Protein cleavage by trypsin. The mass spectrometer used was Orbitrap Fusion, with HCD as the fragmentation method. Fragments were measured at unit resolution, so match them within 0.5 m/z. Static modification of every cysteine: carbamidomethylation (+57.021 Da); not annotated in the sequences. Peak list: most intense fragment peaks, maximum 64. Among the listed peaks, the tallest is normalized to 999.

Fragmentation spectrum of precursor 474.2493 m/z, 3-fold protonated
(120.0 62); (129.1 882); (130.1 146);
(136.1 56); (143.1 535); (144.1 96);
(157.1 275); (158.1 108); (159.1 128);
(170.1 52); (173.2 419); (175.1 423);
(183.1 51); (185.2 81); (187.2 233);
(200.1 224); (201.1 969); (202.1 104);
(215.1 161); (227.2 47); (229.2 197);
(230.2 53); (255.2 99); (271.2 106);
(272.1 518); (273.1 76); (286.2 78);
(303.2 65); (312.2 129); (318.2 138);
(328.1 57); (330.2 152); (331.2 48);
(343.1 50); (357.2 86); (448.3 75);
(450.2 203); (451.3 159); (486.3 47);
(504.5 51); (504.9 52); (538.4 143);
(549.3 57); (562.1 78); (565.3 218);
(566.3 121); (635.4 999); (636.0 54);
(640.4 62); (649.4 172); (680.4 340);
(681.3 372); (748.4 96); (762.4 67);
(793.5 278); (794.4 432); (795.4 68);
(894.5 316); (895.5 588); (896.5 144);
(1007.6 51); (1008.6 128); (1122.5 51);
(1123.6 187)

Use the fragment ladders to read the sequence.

The neutral mass of the precursor (m/z 474.2493, 3+) is 1419.726 Da.

y series from the C-terminal end, starting value H2O + H+ (19.018):
y1 175.1: +156.1 = R
y2 303.2: +128.1 = K/Q
y3 450.2: +147.0 = F
y4 565.3: +115.1 = D
y5 680.4: +115.1 = D
y6 793.5: +113.1 = L/I
y7 894.5: +101.0 = T
y8 1007.6: +113.1 = L/I
y9 1122.5: +114.9 = D
End of the y ladder to MH+: 298.2 = an unresolved gap

Start at 1.007 (a proton) and follow the b series from the N-terminus:
b2 143.1: +142.1 = a mass that would fit A + A
b3 200.1: +57.0 = G

Across the two ladders, b 200.1 to the complement of y 1122.5: 99.1 = V

Result: <142.1>GVDLTLDDF(K/Q)R, incomplete where a mass is shown. L is written for L/I.

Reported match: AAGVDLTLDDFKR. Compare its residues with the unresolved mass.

142.1: AA, 142.074 by calculation
Total: 1419.736 Da calculated, 1419.726 Da from the precursor.

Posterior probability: 99%
Peak annotations: 120.0 = immonium F | 143.1 = b2 | 157.1 = y1-H2O | 175.1 = y1 | 200.1 = b3 | 255.2 = b6-H2O++ | 271.2 = a4 | 286.2 = y2-NH3 | 303.2 = y2 | 450.2 = y3 | 486.3 = b10++ | 504.5 = y8++ | 565.3 = y4 | 680.4 = y5 | 793.5 = y6 | 894.5 = y7 | 1007.6 = y8 | 1122.5 = y9